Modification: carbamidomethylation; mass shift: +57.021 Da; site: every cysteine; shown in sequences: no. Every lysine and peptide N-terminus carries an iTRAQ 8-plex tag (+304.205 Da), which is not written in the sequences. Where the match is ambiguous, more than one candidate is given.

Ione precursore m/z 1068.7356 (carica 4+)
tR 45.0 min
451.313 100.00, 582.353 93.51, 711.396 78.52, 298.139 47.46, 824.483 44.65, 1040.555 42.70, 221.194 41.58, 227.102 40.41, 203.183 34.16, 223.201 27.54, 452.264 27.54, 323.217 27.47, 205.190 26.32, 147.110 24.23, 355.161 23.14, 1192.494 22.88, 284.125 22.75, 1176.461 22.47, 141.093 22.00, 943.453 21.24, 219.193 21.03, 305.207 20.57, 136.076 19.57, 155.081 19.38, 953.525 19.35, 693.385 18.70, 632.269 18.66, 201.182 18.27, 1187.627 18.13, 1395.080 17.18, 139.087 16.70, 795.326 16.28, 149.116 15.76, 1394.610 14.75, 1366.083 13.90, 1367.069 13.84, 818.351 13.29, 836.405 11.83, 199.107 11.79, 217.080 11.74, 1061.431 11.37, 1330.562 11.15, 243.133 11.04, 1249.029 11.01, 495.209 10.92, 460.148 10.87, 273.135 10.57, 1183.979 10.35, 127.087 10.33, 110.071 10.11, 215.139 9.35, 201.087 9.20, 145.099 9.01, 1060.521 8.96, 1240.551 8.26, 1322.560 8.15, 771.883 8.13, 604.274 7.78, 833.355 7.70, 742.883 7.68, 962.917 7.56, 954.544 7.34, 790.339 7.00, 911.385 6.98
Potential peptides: {"NWGHHWNEN[Deamidated]GASDNPCSDIYAGPEAFSEIEMK": "55%", "N[Deamidated]WGHHWNENGASDNPCSDIYAGPEAFSEIEMK": "15%", "NWGHHWN[Deamidated]ENGASDNPCSDIYAGPEAFSEIEMK": "10%", "NWGHHWNENGASDN[Deamidated]PCSDIYAGPEAFSEIEMK": "10%"}
Peak identities, taking the likeliest candidate:
110.071  imm(H)
127.087  int GP-CO
136.076  imm(Y)
155.081  int GP
199.107  int PE-CO
201.087  int EA
215.139  int EI-CO
217.080  int SE
227.102  int PE
243.133  int EI
284.125  int GPE
298.139  int PEA
355.161  int AGPE
451.313  y1
460.148  int PCSD
582.353  y2
604.274  b13+++
693.385  y3-H2O
711.396  y3
742.883  y10++
795.326  b18+++
824.483  y4
953.525  y5
962.917  b14++
1040.555  y6
1183.979  b18-NH3++
1187.627  y7
1192.494  b18++
1249.029  b19++
1330.562  b20++
1366.083  b21++

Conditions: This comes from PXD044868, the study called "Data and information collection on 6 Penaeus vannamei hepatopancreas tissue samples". The sample analysed here came from Penaeus vannamei. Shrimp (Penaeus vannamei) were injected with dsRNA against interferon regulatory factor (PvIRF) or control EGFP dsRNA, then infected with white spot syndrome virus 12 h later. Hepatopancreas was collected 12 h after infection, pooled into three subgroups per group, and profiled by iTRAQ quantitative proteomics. Experimental condition: material: hepatopancreas; treatment: white spot syndrome virus infection; time: 12 h post infection. Enzyme used for proteolysis: trypsin. Acquisition instrument: Q Exactive HF.